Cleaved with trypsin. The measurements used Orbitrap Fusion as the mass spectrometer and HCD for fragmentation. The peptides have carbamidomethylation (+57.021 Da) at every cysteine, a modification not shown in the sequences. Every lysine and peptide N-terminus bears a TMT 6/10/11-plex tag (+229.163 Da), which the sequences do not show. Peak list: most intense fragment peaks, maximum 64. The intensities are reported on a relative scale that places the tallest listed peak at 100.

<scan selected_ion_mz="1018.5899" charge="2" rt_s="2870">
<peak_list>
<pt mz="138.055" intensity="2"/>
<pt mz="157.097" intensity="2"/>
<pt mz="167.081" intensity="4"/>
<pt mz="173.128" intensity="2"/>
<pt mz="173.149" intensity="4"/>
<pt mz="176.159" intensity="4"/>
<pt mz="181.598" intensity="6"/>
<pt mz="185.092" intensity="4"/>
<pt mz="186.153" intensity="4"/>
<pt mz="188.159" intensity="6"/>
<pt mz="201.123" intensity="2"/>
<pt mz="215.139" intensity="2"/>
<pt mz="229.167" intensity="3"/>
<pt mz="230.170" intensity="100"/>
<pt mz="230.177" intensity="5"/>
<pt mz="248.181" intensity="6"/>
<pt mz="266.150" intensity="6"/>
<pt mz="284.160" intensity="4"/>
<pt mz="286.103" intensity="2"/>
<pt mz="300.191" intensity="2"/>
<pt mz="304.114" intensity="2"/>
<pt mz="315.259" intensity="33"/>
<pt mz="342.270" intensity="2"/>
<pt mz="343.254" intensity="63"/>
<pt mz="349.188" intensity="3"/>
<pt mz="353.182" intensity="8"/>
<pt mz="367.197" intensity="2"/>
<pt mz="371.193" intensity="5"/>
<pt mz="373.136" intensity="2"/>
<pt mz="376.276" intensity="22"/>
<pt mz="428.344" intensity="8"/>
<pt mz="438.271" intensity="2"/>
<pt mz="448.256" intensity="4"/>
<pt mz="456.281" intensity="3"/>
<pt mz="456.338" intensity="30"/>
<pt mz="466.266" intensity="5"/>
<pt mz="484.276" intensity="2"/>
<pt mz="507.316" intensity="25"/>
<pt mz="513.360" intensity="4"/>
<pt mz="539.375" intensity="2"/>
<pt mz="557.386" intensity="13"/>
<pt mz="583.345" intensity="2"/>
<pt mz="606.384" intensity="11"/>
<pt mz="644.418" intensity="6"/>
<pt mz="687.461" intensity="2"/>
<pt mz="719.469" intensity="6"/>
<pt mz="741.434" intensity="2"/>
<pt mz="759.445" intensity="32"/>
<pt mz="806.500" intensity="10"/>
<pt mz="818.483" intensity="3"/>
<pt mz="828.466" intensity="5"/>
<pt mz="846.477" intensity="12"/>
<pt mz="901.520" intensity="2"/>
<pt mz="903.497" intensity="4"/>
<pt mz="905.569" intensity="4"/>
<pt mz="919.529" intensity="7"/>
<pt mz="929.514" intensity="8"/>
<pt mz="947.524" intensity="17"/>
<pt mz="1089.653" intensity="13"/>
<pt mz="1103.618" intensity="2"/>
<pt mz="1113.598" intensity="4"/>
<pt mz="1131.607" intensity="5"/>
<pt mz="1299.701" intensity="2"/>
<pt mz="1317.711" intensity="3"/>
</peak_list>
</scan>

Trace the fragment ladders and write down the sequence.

The precursor is at m/z 1018.5899, its charge is 2+, and its neutral mass is 2035.165 Da.

Take water plus a proton (19.018) as the start and read the y series from the C-terminus:
y1 376.276: +357.258 = K(+229.16)
y2 507.316: +131.040 = M
y3 606.384: +99.068 = V
y4 719.469: +113.085 = L/I
y5 806.500: +87.031 = S
y6 905.569: +99.069 = V
y8 1089.653: +184.084 = maybe P + S; order not shown
From the final y ion to the full peptide (MH+): 946.52 = a gap of unknown composition

b series (read from the N-terminus; start 1.007, a proton):
b1 343.254: +342.247 = L/I with the terminal +229.16
b2 456.338: +113.084 = L/I
b3 557.386: +101.048 = T
b4 644.418: +87.032 = S
b5 759.445: +115.027 = D
b6 846.477: +87.032 = S
b7 947.524: +101.047 = T
b9 1131.607: +184.083 = maybe P + S; order not shown
b11 1317.711: +186.104 = maybe S + V; order not shown

These steps get as far as LLTSDST<184.083>VSLVMK, leaving the gaps open. Mass does not tell L from I, so L stands for either.

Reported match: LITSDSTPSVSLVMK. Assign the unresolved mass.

184.083 = PS (calculated 184.085)
The peptide's calculated mass is 2035.164 Da.

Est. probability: 99%
Peaks accounted for:
230.17,whole tag
343.25,b1
315.26,a1
759.45,b5
456.34,b2
507.32,y2
376.28,y1
947.52,b7
1089.65,y8
557.39,b3
846.48,b6
606.38,y3
806.50,y5
929.51,b7-18
428.34,a2
919.53,a7
266.15,internal-PSV-18
644.42,b4
719.47,y4
828.47,b6-18
371.19,internal-PSVS
1131.61,b9
185.09,internal-PS
167.08,internal-PS-18
284.16,internal-PSV
1113.60,b9-18
905.57,y6
818.48,a6
1317.71,b11
157.10,internal-PS-28
173.13,internal-SL-28
539.38,b3-18
484.28,internal-PSVSL
201.12,internal-SL
215.14,internal-IT
1299.70,b11-18
741.43,b5-18
286.10,internal-TSD-18
583.35,internal-PSVSLV
300.19,internal-VSL
304.11,internal-TSD
1103.62,a9